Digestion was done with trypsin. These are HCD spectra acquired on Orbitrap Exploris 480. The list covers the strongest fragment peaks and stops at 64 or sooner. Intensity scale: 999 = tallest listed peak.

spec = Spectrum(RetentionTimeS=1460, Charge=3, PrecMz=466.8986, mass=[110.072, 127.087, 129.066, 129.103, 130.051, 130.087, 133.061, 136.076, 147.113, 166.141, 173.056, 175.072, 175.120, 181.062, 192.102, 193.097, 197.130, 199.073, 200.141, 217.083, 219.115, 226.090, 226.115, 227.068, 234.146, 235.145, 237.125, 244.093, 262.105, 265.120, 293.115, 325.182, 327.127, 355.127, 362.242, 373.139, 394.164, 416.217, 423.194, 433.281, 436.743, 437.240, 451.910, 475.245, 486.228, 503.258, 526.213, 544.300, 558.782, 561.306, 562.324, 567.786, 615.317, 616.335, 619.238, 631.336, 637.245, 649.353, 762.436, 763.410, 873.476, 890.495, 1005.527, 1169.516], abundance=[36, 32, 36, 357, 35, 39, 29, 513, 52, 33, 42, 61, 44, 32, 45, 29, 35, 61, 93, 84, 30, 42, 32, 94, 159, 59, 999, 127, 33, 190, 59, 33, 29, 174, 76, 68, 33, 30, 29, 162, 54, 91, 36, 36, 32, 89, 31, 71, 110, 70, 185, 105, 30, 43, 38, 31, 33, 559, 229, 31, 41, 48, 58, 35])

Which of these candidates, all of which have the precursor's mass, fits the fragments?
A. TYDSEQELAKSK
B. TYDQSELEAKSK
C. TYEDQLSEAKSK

C = TYEDQLSEAKSK.

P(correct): 99%
Peak assignments:
129.103,y1-H2O
130.087,y1-NH3
136.076,imm Y
147.113,y1
199.073,internal SE-H2O
200.141,internal AK
217.083,internal SE
234.146,y2
237.125,a2
244.093,internal DQ
265.120,b2
293.115,internal YE
325.182,y6++
355.127,internal EDQ-H2O
362.242,y3
373.139,internal EDQ
394.164,b3
416.217,internal SEAK
433.281,y4
436.743,y8-H2O++
437.240,y8-NH3++
503.258,y9++
558.782,y10-H2O++
562.324,y5
567.786,y10++
619.238,b5-H2O
631.336,y6-H2O
637.245,b5
649.353,y6
762.436,y7
873.476,y8-NH3
890.495,y8
1005.527,y9